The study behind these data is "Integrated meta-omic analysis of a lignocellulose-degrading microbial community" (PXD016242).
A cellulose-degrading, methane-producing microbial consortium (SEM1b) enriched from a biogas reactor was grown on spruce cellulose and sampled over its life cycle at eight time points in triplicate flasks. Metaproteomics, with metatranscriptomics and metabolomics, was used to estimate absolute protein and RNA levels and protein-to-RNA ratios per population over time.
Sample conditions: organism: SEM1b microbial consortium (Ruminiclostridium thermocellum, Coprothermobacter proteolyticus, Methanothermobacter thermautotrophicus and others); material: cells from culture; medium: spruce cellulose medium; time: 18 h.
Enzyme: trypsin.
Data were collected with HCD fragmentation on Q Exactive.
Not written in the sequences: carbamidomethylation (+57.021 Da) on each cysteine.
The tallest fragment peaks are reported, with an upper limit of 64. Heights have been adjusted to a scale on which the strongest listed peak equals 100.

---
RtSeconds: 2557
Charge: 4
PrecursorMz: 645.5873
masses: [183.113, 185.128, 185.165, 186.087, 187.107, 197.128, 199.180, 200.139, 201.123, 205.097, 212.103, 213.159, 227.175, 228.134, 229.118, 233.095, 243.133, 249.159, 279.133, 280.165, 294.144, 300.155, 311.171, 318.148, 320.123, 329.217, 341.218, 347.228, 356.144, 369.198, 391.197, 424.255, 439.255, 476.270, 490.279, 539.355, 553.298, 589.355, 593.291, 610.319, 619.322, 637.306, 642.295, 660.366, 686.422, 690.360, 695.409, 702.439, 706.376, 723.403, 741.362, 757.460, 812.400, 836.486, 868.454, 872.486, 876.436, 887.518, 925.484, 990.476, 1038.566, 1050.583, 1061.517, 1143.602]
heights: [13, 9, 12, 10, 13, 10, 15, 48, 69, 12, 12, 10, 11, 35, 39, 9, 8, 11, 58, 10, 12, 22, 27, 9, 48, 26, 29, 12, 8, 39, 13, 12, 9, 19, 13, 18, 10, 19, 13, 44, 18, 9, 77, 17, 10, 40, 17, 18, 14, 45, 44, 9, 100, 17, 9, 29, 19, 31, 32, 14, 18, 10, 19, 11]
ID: NPVLEGILLDGSEGM[Oxidation]LIAVGTDGHR (90%)
Mods: oxidation on M15
Theoretical neutral mass: 2578.3061 Da
Precursor mass error: +5.4 ppm
Organism: Coprothermobacter proteolyticus
Precursor neutral mass: 2578.320 Da
Residues whose order the peaks leave open: N1-P2, L9-M15, G20-D22, G23-R25
Fragment matches: 369.198 is y3, 642.295 is y6, 741.362 is y7, 812.400 is y8, 925.484 is y9, 1038.566 is y10, 212.103 is b2, 311.171 is b3, 424.255 is b4, 553.298 is b5, 610.319 is b6, 723.403 is b7, 836.486 is b8, 294.144 is b3-NH3, 593.291 is b6-NH3, 706.376 is b7-NH3, 695.409 is a7, 228.134 is internal AVG, 300.155 is internal LEG, 318.148 is internal GM[Oxidation]L, 341.218 is internal IAVG, 439.255 is internal PVLE